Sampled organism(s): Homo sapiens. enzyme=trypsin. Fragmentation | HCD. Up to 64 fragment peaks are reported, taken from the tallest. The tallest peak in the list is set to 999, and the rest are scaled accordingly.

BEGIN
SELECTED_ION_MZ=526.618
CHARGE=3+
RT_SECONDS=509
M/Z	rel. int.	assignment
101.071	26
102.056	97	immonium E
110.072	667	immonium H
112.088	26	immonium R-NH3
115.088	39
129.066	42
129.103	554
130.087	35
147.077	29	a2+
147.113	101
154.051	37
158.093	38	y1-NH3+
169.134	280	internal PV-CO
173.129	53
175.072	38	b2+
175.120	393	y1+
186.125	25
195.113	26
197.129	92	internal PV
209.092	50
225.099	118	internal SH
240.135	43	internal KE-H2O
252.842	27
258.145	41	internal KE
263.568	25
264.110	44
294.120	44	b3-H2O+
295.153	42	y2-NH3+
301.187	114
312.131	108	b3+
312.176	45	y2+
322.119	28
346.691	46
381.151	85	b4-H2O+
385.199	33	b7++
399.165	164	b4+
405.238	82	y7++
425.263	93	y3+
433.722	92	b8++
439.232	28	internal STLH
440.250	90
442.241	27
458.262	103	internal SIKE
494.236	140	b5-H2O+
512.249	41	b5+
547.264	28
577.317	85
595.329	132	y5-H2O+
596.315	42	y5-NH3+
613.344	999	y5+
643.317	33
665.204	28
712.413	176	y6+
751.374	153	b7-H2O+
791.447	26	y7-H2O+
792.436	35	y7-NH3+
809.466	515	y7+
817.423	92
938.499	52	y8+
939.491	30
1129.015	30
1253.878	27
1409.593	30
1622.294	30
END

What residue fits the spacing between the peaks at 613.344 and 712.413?
The step is 99.069; valine (V) has residue mass 99.068 and matches it.

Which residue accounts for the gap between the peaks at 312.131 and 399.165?
Peak-to-peak difference 87.034; matches serine (S), residue mass 87.032.

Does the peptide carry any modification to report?
The answer is no.

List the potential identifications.
SSHSIKEPVSTLHR
Confidence: 99%

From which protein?
Pleckstrin homology domain-containing family A member 3 (PLEKHA3, Q9HB20), residues 221 to 234.

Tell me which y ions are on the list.
y1, y2, y3, y5, y6, y7 and y8.